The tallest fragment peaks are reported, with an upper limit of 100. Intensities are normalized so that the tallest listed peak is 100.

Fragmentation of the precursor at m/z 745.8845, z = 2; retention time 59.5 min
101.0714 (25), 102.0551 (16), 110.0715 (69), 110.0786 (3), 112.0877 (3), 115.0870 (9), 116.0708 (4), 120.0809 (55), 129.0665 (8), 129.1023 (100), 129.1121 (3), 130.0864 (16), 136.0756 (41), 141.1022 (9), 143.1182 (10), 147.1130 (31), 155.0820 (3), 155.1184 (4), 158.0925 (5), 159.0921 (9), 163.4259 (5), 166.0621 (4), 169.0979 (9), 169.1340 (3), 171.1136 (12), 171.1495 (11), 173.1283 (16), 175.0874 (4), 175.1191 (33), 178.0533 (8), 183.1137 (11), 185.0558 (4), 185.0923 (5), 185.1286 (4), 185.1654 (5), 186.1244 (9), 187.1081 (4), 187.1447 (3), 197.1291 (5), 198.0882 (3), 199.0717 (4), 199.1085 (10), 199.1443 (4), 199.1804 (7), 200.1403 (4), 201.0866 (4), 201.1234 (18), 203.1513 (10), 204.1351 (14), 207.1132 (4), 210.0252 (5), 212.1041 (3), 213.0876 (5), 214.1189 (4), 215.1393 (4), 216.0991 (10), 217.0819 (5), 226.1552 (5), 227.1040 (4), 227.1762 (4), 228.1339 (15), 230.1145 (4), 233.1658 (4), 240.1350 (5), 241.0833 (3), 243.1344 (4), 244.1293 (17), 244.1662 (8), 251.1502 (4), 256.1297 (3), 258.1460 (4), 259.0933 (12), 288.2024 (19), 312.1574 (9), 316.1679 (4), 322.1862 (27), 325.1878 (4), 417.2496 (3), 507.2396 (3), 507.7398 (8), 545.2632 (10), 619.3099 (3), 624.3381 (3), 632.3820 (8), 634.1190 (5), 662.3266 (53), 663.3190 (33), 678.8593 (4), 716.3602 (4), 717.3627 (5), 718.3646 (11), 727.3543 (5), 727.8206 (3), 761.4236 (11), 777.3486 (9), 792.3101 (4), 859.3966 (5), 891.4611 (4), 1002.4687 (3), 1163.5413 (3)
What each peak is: 102.0551: imm(E) | 120.0809: imm(F) | 129.1023: y1-H2O | 130.0864: y1-NH3 | 147.1130: y1 | 159.0921: imm(W) | 183.1137: b2-NH3 | 186.1244: y2-H2O | 187.1081: y2-NH3 | 200.1403: b2 | 204.1351: y2 | 632.3820: y6 | 761.4236: y7 | 859.3966: b8
What it could be:
1. KAADGTWEPFALGK: probable, 90%
Elemental formula: C69H103N17O20
Monoisotopic mass: 1489.7565 Da
Explained intensity: 28%
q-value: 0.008

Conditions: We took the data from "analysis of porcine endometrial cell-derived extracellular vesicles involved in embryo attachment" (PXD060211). Origin (species): Sus scrofa domesticus. Conditions of this sample: strain: primary endometrial cells; material: extracellular vesicles from cell culture medium; medium: DMEM without fetal bovine serum. Digestion enzyme: trypsin. Data were collected on Q Exactive.